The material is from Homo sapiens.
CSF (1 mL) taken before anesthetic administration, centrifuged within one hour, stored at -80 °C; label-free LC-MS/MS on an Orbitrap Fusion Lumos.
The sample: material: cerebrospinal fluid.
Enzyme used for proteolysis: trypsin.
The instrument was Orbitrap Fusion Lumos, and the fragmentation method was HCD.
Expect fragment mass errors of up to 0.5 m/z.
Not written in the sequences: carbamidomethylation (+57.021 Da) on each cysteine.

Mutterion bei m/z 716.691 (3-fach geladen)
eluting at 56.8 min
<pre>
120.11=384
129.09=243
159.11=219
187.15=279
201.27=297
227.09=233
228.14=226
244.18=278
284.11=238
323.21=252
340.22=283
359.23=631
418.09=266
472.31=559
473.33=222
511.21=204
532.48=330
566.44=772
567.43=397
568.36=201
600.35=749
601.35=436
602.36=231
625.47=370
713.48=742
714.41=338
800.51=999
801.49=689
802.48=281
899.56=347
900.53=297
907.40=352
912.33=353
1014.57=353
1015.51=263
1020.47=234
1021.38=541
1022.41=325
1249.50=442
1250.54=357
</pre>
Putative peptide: DAPDHQ[+0.9840]ELNLDVSLQLPSR
Estimated confidence: 75%
Alternative assignments: DAPDHQELN[+0.9840]LDVSLQLPSR, 15%
Organism: Homo sapiens
Peak annotations (best match):
<pre>
120.11=384 [none]
129.09=243 [none]
159.11=219 [a(2)]
187.15=279 [b(2)]
201.27=297 [none]
227.09=233 [none]
228.14=226 [none]
244.18=278 [y(2)-H2O]
284.11=238 [b(3)]
323.21=252 [none]
340.22=283 [none]
359.23=631 [y(3)]
418.09=266 [none]
472.31=559 [y(4)]
473.33=222 [y(4) M+1]
511.21=204 [b(9)++]
532.48=330 [none]
566.44=772 [none]
567.43=397 [none]
568.36=201 [none]
600.35=749 [y(5)]
601.35=436 [none]
602.36=231 [none]
625.47=370 [b(11)++]
713.48=742 [y(6)]
714.41=338 [y(6) M+1]
800.51=999 [y(7)]
801.49=689 [none]
802.48=281 [none]
899.56=347 [y(8)]
900.53=297 [none]
907.40=352 [b(8)]
912.33=353 [none]
1014.57=353 [y(9)]
1015.51=263 [y(9) M+1]
1020.47=234 [none]
1021.38=541 [b(9)]
1022.41=325 [b(9) M+1]
1249.50=442 [b(11)]
1250.54=357 [b(11) M+1]
</pre>